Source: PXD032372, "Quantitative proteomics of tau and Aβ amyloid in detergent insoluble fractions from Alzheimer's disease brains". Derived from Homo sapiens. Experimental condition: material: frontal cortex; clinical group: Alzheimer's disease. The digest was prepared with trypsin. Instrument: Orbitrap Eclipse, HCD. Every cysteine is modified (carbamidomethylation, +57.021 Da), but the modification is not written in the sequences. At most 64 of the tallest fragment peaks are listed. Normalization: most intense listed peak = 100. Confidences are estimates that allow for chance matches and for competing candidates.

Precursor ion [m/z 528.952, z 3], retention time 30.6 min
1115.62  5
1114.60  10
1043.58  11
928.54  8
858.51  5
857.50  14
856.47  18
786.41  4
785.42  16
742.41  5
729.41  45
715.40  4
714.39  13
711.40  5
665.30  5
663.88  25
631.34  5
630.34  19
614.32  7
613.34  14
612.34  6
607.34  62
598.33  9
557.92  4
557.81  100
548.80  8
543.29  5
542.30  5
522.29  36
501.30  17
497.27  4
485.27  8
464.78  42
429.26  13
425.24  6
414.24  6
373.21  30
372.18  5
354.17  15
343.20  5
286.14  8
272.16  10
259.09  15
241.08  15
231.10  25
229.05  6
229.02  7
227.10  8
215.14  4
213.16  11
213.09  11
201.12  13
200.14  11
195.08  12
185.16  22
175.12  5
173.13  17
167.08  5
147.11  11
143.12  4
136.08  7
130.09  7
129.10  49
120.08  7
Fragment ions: 147.11 (y1), 373.21 (y3), 501.30 (y4), 630.34 (y5), 729.41 (y6), 857.50 (y7), 429.26 (y7++), 928.54 (y8), 464.78 (y8++), 1043.58 (y9), 522.29 (y9++), 1114.60 (y10), 557.81 (y10++), 607.34 (y11++), 663.88 (y12++), 259.09 (b2), 372.18 (b3), 129.10 (y1-H2O), 130.09 (y1-NH3), 612.34 (y5-H2O), 711.40 (y6-H2O), 548.80 (y10-H2O++), 598.33 (y11-H2O++), 241.08 (b2-H2O), 354.17 (b3-H2O), 231.10 (a2), 185.16 (int(LV-CO)), 200.14 (int(AK)), 213.16 (int(LV)), 227.10 (int(PE)), 286.14 (int(VAD))
First choice: EELVADAKVEKPEK (99%)
PTMs: none
Calculated mass: 1583.8407 Da
Cleavages seen: 11 of 13
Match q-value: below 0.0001
Source protein: Neurofilament medium polypeptide (NEFM, P07197)
Precursor neutral mass: 1583.834 Da
Residues whose order the peaks leave open: P12-E13